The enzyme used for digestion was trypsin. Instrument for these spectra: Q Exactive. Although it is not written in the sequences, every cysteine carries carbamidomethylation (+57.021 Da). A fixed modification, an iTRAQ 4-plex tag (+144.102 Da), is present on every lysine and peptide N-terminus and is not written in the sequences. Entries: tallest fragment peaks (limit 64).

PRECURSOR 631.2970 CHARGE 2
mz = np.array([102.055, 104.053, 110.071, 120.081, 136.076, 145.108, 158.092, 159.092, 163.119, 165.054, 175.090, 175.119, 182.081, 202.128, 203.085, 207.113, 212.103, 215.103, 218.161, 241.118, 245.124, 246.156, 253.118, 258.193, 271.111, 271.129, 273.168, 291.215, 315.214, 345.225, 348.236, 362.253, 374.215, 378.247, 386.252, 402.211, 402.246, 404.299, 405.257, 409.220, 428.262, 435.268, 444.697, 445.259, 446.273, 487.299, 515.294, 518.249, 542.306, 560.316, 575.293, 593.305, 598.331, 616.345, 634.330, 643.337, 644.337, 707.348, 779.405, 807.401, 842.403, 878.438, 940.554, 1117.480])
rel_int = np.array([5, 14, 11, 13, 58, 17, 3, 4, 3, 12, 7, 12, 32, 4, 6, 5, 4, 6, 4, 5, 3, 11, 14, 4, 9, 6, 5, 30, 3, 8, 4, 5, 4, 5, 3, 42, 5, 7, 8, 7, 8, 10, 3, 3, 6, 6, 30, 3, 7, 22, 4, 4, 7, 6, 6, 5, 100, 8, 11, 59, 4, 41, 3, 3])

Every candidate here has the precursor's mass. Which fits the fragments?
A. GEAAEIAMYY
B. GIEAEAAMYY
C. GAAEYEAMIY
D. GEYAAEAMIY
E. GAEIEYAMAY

The answer is E. The b and y ions that match come to 3 for A, 5 for B, 3 for C, 2 for D and 9 for E.

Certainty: very strong, 99%
Annotation: 102.055 imm E, 104.053 imm M, 136.076 imm Y, 145.108 whole tag, 175.090 AM-CO internal, 182.081 y1, 202.128 b1, 203.085 AM internal, 253.118 y2, 273.168 b2, 374.215 a3, 402.211 b3, 487.299 a4, 515.294 b4, 616.345 a5, 644.337 b5, 779.405 a6, 807.401 b6, 878.438 b7